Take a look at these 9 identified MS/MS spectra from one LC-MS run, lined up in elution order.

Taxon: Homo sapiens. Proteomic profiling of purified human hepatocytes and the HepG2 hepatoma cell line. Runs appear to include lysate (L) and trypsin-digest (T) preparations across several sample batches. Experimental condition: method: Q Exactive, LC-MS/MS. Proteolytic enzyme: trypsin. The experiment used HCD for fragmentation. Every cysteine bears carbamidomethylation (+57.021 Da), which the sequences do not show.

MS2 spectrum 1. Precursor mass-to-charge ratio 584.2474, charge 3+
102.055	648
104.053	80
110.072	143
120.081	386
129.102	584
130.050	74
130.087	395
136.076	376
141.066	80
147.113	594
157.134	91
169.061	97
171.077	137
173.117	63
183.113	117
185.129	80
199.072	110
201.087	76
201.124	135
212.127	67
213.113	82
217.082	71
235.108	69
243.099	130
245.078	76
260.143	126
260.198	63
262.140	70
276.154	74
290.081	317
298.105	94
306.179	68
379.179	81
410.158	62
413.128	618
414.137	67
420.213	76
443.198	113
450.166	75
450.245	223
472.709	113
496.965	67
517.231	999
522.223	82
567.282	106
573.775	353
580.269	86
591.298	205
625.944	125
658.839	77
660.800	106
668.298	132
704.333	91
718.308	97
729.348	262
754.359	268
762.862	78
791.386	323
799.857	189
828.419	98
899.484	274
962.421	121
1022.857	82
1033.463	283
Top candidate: [Carbamyl]-EGEDMIAEEHFGSEK (99%)
Fragment annotation:
102.055	648	imm E
104.053	80	imm M
110.072	143	imm H
120.081	386	imm F
129.102	584	y1-H2O+
130.050	74	none
130.087	395	y1-NH3+
136.076	376	none
141.066	80	none
147.113	594	y1+
157.134	91	none
169.061	97	none
171.077	137	none
173.117	63	none
183.113	117	none
185.129	80	none
199.072	110	none
201.087	76	none
201.124	135	none
212.127	67	none
213.113	82	none
217.082	71	none
235.108	69	none
243.099	130	none
245.078	76	none
260.143	126	none
260.198	63	none
262.140	70	none
276.154	74	y2+
290.081	317	none
298.105	94	none
306.179	68	none
379.179	81	none
410.158	62	none
413.128	618	none
414.137	67	none
420.213	76	y4+
443.198	113	none
450.166	75	none
450.245	223	none
472.709	113	y8-H2O++
496.965	67	none
517.231	999	y9++
522.223	82	none
567.282	106	y5+
573.775	353	y10++
580.269	86	none
591.298	205	none
625.944	125	none
658.839	77	none
660.800	106	none
668.298	132	none
704.333	91	y6+
718.308	97	none
729.348	262	none
754.359	268	none
762.862	78	none
791.386	323	none
799.857	189	none
828.419	98	none
899.484	274	none
962.421	121	y8+
1022.857	82	none
1033.463	283	y9+

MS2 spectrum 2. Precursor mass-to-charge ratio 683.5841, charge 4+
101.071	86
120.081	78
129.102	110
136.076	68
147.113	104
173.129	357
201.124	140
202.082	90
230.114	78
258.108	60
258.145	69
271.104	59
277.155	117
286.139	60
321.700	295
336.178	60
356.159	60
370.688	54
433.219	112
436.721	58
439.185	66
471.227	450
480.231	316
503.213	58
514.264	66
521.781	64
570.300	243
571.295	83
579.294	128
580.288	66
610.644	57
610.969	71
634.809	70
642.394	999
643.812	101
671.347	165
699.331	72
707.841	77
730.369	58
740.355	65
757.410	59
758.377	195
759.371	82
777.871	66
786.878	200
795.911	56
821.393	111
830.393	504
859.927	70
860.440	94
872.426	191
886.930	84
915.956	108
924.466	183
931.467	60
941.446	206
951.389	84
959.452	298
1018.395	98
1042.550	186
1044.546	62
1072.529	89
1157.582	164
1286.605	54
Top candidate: DARQVTSNSLSGTQEDGLDDPRLEK (99%)
Fragment annotation:
101.071	86	imm Q
120.081	78	none
129.102	110	y1-H2O+
136.076	68	none
147.113	104	y1+
173.129	357	internal VT-CO
201.124	140	internal VT
202.082	90	internal SN
230.114	78	internal TQ
258.108	60	internal QE
258.145	69	y2-H2O+
271.104	59	none
277.155	117	none
286.139	60	internal DGL
321.700	295	y5++
336.178	60	b6++
356.159	60	none
370.688	54	b7-H2O++
433.219	112	none
436.721	58	b8++
439.185	66	none
471.227	450	b4+
480.231	316	b9++
503.213	58	none
514.264	66	none
521.781	64	y9++
570.300	243	b5+
571.295	83	none
579.294	128	y10++
580.288	66	b11++
610.644	57	none
610.969	71	none
634.809	70	y11-H2O++
642.394	999	y5+
643.812	101	y11++
671.347	165	b6+
699.331	72	y12-NH3++
707.841	77	y12++
730.369	58	none
740.355	65	b7-H2O+
757.410	59	y6+
758.377	195	b7+
759.371	82	none
777.871	66	y14-H2O++
786.878	200	y14++
795.911	56	none
821.393	111	y15-H2O++
830.393	504	y15++
859.927	70	none
860.440	94	none
872.426	191	b8+
886.930	84	y16++
915.956	108	none
924.466	183	none
931.467	60	none
941.446	206	b9-H2O+
951.389	84	none
959.452	298	b9+
1018.395	98	none
1042.550	186	y9+
1044.546	62	a10+
1072.529	89	b10+
1157.582	164	y10+
1286.605	54	y11+

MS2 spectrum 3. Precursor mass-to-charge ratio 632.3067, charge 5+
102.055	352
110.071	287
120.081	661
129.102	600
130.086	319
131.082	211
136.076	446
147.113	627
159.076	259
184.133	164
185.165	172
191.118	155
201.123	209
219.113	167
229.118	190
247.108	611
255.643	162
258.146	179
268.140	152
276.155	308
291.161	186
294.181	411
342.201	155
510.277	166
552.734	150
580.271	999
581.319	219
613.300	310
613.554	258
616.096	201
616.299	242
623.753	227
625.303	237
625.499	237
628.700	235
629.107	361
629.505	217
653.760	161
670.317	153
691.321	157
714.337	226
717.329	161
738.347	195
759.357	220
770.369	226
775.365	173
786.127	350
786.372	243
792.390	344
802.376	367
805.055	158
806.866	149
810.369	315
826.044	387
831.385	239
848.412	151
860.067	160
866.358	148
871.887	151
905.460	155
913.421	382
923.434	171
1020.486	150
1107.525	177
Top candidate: QRPQATAEQIRLAQM[Oxidation]ISDHNDADFEEK (90%)
Fragment annotation:
102.055	352	imm E
110.071	287	imm H
120.081	661	imm F
129.102	600	y1-H2O+
130.086	319	y1-NH3+
131.082	211	none
136.076	446	none
147.113	627	y1+
159.076	259	none
184.133	164	none
185.165	172	none
191.118	155	none
201.123	209	none
219.113	167	none
229.118	190	none
247.108	611	none
255.643	162	b4++
258.146	179	y2-H2O+
268.140	152	b2-NH3+
276.155	308	y2+
291.161	186	b5++
294.181	411	none
342.201	155	none
510.277	166	b4+
552.734	150	y9++
580.271	999	none
581.319	219	b5+
613.300	310	none
613.554	258	none
616.096	201	none
616.299	242	none
623.753	227	none
625.303	237	none
625.499	237	none
628.700	235	p-H2O^5
629.107	361	none
629.505	217	none
653.760	161	y11++
670.317	153	none
691.321	157	none
714.337	226	none
717.329	161	none
738.347	195	none
759.357	220	y19+++
770.369	226	none
775.365	173	none
786.127	350	none
786.372	243	none
792.390	344	none
802.376	367	y20+++
805.055	158	none
806.866	149	none
810.369	315	none
826.044	387	y21+++
831.385	239	none
848.412	151	none
860.067	160	none
866.358	148	none
871.887	151	none
905.460	155	none
913.421	382	none
923.434	171	none
1020.486	150	none
1107.525	177	none

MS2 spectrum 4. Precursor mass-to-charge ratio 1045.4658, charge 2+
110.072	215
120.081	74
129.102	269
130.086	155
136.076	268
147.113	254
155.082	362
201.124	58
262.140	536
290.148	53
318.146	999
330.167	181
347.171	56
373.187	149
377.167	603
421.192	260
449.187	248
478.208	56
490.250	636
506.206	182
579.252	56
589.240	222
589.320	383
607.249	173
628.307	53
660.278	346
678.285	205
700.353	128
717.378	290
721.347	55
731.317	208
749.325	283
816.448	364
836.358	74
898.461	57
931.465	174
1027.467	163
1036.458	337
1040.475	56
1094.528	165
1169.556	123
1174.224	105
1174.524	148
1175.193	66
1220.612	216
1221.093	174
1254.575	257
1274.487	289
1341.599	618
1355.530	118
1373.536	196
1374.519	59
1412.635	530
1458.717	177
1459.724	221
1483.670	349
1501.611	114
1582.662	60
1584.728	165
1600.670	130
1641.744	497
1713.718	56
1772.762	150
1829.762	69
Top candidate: PGYMGTAASCYDVQVIDDK (99%)
Fragment annotation:
110.072	215	none
120.081	74	none
129.102	269	y1-H2O+
130.086	155	y1-NH3+
136.076	268	imm Y
147.113	254	y1+
155.082	362	b2+
201.124	58	none
262.140	536	y2+
290.148	53	a3+
318.146	999	b3+
330.167	181	none
347.171	56	none
373.187	149	none
377.167	603	y3+
421.192	260	a4+
449.187	248	b4+
478.208	56	none
490.250	636	y4+
506.206	182	b5+
579.252	56	none
589.240	222	b6-H2O+
589.320	383	y5+
607.249	173	b6+
628.307	53	none
660.278	346	b7-H2O+
678.285	205	b7+
700.353	128	y6-NH3+
717.378	290	y6+
721.347	55	none
731.317	208	b8-H2O+
749.325	283	b8+
816.448	364	y7+
836.358	74	b9+
898.461	57	none
931.465	174	y8+
1027.467	163	none
1036.458	337	p-H2O++
1040.475	56	none
1094.528	165	y9+
1169.556	123	none
1174.224	105	none
1174.524	148	none
1175.193	66	none
1220.612	216	none
1221.093	174	none
1254.575	257	y10+
1274.487	289	b12+
1341.599	618	y11+
1355.530	118	b13-H2O+
1373.536	196	b13+
1374.519	59	none
1412.635	530	y12+
1458.717	177	none
1459.724	221	none
1483.670	349	y13+
1501.611	114	b14+
1582.662	60	b15-H2O+
1584.728	165	y14+
1600.670	130	b15+
1641.744	497	y15+
1713.718	56	none
1772.762	150	y16+
1829.762	69	none

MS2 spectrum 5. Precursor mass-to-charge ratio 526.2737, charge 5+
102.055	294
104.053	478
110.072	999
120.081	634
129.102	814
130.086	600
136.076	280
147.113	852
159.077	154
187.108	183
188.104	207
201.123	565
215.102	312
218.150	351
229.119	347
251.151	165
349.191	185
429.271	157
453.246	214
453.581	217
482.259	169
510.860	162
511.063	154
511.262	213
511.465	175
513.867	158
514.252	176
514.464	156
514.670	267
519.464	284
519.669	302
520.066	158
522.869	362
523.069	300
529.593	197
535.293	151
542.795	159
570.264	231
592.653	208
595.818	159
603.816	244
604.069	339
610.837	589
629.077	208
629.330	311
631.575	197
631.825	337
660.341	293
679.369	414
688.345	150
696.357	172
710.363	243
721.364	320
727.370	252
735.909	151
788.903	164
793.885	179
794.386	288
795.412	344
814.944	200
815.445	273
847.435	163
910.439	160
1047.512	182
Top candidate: NTEDRHVFSAIHSTRDILSVMAK (90%)
Fragment annotation:
102.055	294	imm E
104.053	478	imm M
110.072	999	imm H
120.081	634	imm F
129.102	814	y1-H2O+
130.086	600	y1-NH3+
136.076	280	none
147.113	852	y1+
159.077	154	internal SA
187.108	183	internal SV
188.104	207	a2+
201.123	565	y2-NH3+
215.102	312	none
218.150	351	y2+
229.119	347	internal DI
251.151	165	internal IH
349.191	185	y3+
429.271	157	none
453.246	214	y12+++
453.581	217	y12+++ isotope
482.259	169	none
510.860	162	none
511.063	154	none
511.262	213	none
511.465	175	none
513.867	158	none
514.252	176	none
514.464	156	none
514.670	267	none
519.464	284	none
519.669	302	none
520.066	158	none
522.869	362	p-NH3^5
523.069	300	p-NH3^5 isotope
529.593	197	none
535.293	151	y5+
542.795	159	none
570.264	231	b10-H2O++
592.653	208	y16+++
595.818	159	none
603.816	244	none
604.069	339	none
610.837	589	y11++
629.077	208	none
629.330	311	none
631.575	197	none
631.825	337	none
660.341	293	none
679.369	414	y12++
688.345	150	none
696.357	172	none
710.363	243	none
721.364	320	none
727.370	252	b19+++
735.909	151	y13++
788.903	164	none
793.885	179	none
794.386	288	none
795.412	344	none
814.944	200	y15++
815.445	273	y15++ isotope
847.435	163	none
910.439	160	none
1047.512	182	none

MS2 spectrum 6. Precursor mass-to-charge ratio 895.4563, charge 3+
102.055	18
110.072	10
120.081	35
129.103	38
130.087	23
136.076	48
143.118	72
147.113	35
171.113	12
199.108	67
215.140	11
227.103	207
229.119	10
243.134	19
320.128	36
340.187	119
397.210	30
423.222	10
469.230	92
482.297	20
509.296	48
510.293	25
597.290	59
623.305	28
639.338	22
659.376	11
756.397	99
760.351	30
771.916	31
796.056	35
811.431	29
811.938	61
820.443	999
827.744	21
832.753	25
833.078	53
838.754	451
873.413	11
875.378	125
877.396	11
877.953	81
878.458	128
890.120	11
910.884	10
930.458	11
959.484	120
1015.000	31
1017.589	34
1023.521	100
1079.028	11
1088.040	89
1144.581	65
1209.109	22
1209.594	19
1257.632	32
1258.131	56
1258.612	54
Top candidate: GIPELEQYDPPELADSSGRVVREK (90%)
Fragment annotation:
102.055	18	imm E
110.072	10	none
120.081	35	none
129.103	38	y1-H2O+
130.087	23	y1-NH3+
136.076	48	imm Y
143.118	72	a2+
147.113	35	y1+
171.113	12	b2+
199.108	67	internal PE-CO
215.140	11	internal EL-CO
227.103	207	internal PE
229.119	10	none
243.134	19	internal EL
320.128	36	none
340.187	119	internal IPE
397.210	30	b4+
423.222	10	none
469.230	92	internal PELE
482.297	20	a5+
509.296	48	y9++
510.293	25	b5+
597.290	59	internal PELEQ
623.305	28	internal PPELAD
639.338	22	b6+
659.376	11	none
756.397	99	none
760.351	30	internal PELEQY
771.916	31	y14++
796.056	35	none
811.431	29	y15-H2O++
811.938	61	y15-NH3++
820.443	999	y15++
827.744	21	none
832.753	25	none
833.078	53	none
838.754	451	y22+++
873.413	11	none
875.378	125	none
877.396	11	none
877.953	81	y16++
878.458	128	y16++ isotope
890.120	11	none
910.884	10	none
930.458	11	b8+
959.484	120	y17++
1015.000	31	y18-NH3++
1017.589	34	y9+
1023.521	100	y18++
1079.028	11	y19-H2O++
1088.040	89	y19++
1144.581	65	y20++
1209.109	22	y21++
1209.594	19	none
1257.632	32	y22++
1258.131	56	y22++ isotope
1258.612	54	none

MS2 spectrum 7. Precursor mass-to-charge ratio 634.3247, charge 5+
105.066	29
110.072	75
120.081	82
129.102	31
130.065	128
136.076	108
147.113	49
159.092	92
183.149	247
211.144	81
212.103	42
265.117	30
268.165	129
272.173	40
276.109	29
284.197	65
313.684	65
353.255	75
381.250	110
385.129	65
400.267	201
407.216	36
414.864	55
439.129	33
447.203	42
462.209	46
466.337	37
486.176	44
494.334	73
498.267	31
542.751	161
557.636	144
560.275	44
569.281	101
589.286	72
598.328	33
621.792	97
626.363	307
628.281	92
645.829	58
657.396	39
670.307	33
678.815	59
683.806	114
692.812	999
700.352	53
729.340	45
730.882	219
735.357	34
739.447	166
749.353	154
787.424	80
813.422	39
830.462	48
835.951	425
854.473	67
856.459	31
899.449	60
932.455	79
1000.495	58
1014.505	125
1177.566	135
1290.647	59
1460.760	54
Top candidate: SCHTGLGRSAGWNIPIGLLYCDLPEPRK (99%)
Fragment annotation:
105.066	29	none
110.072	75	imm H
120.081	82	none
129.102	31	y1-H2O+
130.065	128	none
136.076	108	imm Y
147.113	49	y1+
159.092	92	imm W
183.149	247	internal IP-CO
211.144	81	internal IP
212.103	42	none
265.117	30	none
268.165	129	internal PIG
272.173	40	none
276.109	29	none
284.197	65	internal IGL
313.684	65	y5++
353.255	75	none
381.250	110	internal IPIG
385.129	65	b3+
400.267	201	y3+
407.216	36	none
414.864	55	none
439.129	33	internal YCD
447.203	42	none
462.209	46	b13+++
466.337	37	none
486.176	44	b4+
494.334	73	internal PIGLL
498.267	31	none
542.751	161	b11++
557.636	144	y14+++
560.275	44	none
569.281	101	none
589.286	72	y9++
598.328	33	none
621.792	97	none
626.363	307	y5+
628.281	92	none
645.829	58	y10++
657.396	39	internal PIGLLY
670.307	33	none
678.815	59	none
683.806	114	b13-H2O++
692.812	999	b13++
700.352	53	none
729.340	45	none
730.882	219	y12++
735.357	34	none
739.447	166	y6+
749.353	154	b14++
787.424	80	y13++
813.422	39	none
830.462	48	none
835.951	425	y14++
854.473	67	y7+
856.459	31	none
899.449	60	none
932.455	79	none
1000.495	58	none
1014.505	125	y8+
1177.566	135	y9+
1290.647	59	y10+
1460.760	54	y12+

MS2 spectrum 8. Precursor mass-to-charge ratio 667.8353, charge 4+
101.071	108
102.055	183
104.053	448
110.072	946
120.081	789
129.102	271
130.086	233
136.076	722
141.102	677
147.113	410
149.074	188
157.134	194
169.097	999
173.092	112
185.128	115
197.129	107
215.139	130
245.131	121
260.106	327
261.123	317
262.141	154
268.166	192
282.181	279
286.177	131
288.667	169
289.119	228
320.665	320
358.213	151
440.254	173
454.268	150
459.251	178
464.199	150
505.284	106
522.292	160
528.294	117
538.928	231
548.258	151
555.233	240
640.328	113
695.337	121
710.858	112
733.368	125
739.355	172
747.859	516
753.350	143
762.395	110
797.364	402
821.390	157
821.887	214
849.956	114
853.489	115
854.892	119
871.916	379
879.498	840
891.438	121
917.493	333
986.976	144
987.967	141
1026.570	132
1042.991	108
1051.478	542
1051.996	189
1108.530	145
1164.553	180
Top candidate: PALTAIEGTAHGEPCHFPFLFLDK (99%)
Fragment annotation:
101.071	108	none
102.055	183	imm E
104.053	448	none
110.072	946	imm H
120.081	789	imm F
129.102	271	y1-H2O+
130.086	233	y1-NH3+
136.076	722	none
141.102	677	a2+
147.113	410	y1+
149.074	188	none
157.134	194	internal AL-CO
169.097	999	b2+
173.092	112	internal TA
185.128	115	internal AL
197.129	107	internal LT-H2O
215.139	130	internal LT
245.131	121	internal FP
260.106	327	none
261.123	317	none
262.141	154	y2+
268.166	192	internal ALT-H2O
282.181	279	b3+
286.177	131	internal ALT
288.667	169	none
289.119	228	none
320.665	320	none
358.213	151	internal PFL
440.254	173	y7++
454.268	150	b5+
459.251	178	none
464.199	150	none
505.284	106	internal FPFL
522.292	160	y4+
528.294	117	none
538.928	231	none
548.258	151	b16+++
555.233	240	none
640.328	113	none
695.337	121	none
710.858	112	y11++
733.368	125	none
739.355	172	none
747.859	516	none
753.350	143	b15++
762.395	110	none
797.364	402	none
821.390	157	none
821.887	214	b16++
849.956	114	none
853.489	115	none
854.892	119	none
871.916	379	none
879.498	840	y7+
891.438	121	none
917.493	333	none
986.976	144	y17++
987.967	141	none
1026.570	132	y8+
1042.991	108	y18-NH3++
1051.478	542	none
1051.996	189	none
1108.530	145	none
1164.553	180	none

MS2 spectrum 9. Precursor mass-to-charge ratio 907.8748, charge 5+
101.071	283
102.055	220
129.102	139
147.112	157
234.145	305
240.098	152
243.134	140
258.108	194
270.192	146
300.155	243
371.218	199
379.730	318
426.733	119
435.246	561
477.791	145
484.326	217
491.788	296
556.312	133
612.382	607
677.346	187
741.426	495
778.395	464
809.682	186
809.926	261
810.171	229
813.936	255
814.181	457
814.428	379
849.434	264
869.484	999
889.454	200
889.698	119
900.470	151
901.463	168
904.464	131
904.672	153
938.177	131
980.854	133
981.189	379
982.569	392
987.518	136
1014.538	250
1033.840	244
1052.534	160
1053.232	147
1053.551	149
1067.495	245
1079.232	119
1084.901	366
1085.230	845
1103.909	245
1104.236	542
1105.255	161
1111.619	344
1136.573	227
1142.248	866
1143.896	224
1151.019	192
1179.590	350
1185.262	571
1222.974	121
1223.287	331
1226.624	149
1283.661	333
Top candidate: IRTLQEQLEN[Deamidated]GPNTQLARLQQENSILRDALNQATSQVESK (95%)
Fragment annotation:
101.071	283	imm Q
102.055	220	imm E
129.102	139	y1-H2O+
147.112	157	y1+
234.145	305	y2+
240.098	152	internal QE-H2O
243.134	140	internal LE
258.108	194	internal QE
270.192	146	b2+
300.155	243	internal DAL
371.218	199	b6++
379.730	318	none
426.733	119	b7-NH3++
435.246	561	b7++
477.791	145	none
484.326	217	b4+
491.788	296	b8++
556.312	133	b9++
612.382	607	b5+
677.346	187	y6+
741.426	495	b6+
778.395	464	y7+
809.682	186	none
809.926	261	none
810.171	229	none
813.936	255	none
814.181	457	none
814.428	379	none
849.434	264	y8+
869.484	999	b7+
889.454	200	none
889.698	119	none
900.470	151	y24+++
901.463	168	none
904.464	131	p-NH3^5
904.672	153	p-NH3^5 isotope
938.177	131	y25+++
980.854	133	y26+++
981.189	379	y26+++ isotope
982.569	392	b8+
987.518	136	y18++
1014.538	250	y27+++
1033.840	244	none
1052.534	160	none
1053.232	147	none
1053.551	149	none
1067.495	245	none
1079.232	119	none
1084.901	366	y29+++
1085.230	845	y29+++ isotope
1103.909	245	y30+++
1104.236	542	y30+++ isotope
1105.255	161	none
1111.619	344	b9+
1136.573	227	none
1142.248	866	y31+++
1143.896	224	none
1151.019	192	none
1179.590	350	none
1185.262	571	y32+++
1222.974	121	none
1223.287	331	none
1226.624	149	none
1283.661	333	b11+